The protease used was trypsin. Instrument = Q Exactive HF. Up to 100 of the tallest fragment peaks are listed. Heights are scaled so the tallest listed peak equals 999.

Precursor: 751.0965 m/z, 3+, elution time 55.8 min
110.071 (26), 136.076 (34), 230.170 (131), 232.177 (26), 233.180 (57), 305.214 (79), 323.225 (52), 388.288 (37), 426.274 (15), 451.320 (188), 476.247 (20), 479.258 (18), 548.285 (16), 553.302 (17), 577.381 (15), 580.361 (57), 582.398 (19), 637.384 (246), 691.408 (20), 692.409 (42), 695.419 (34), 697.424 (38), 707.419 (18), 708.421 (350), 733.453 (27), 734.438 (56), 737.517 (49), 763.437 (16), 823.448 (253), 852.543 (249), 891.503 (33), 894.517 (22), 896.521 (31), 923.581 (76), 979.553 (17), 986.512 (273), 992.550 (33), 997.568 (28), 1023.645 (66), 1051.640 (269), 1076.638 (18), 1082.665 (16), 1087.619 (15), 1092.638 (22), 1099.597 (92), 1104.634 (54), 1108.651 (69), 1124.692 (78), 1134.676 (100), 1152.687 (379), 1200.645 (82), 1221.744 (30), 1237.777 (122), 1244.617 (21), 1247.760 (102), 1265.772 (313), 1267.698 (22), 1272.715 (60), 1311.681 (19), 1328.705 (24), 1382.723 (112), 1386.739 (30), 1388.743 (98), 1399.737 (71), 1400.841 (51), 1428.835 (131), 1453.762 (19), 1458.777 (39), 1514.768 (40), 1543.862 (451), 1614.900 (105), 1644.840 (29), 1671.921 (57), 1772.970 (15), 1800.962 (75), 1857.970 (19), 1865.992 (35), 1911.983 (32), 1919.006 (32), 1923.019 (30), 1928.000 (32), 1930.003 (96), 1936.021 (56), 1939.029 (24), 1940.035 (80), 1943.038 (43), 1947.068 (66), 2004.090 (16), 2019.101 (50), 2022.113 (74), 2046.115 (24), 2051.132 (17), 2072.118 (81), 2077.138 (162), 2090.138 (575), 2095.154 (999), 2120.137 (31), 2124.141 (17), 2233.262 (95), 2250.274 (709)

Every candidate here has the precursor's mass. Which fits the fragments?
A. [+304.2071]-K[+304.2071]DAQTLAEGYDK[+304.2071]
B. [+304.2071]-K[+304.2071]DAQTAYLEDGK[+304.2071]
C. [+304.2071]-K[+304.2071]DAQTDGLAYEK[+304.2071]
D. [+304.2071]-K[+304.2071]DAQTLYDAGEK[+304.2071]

D, i.e. [+304.2071]-K[+304.2071]DAQTLYDAGEK[+304.2071].

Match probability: 0.99
Peak annotations:
Imm-Y: 136.076
intact tag: 305.214
y1: 451.320
y2: 580.361
y3: 637.384
y4: 708.421
b1: 737.517
y5: 823.448
b2: 852.543
b3: 923.581
y6: 986.512
a4: 1023.645
b4: 1051.640
y7: 1099.597
a5: 1124.692
b5-H2O: 1134.676
b5: 1152.687
y8: 1200.645
a6: 1237.777
b6-H2O: 1247.760
b6: 1265.772
y9-NH3: 1311.681
y9: 1328.705
y10-NH3: 1382.723
y10: 1399.737
a7: 1400.841
b7: 1428.835
y11: 1514.768
b8: 1543.862
b9: 1614.900
b10: 1671.921
a11: 1772.970
b11: 1800.962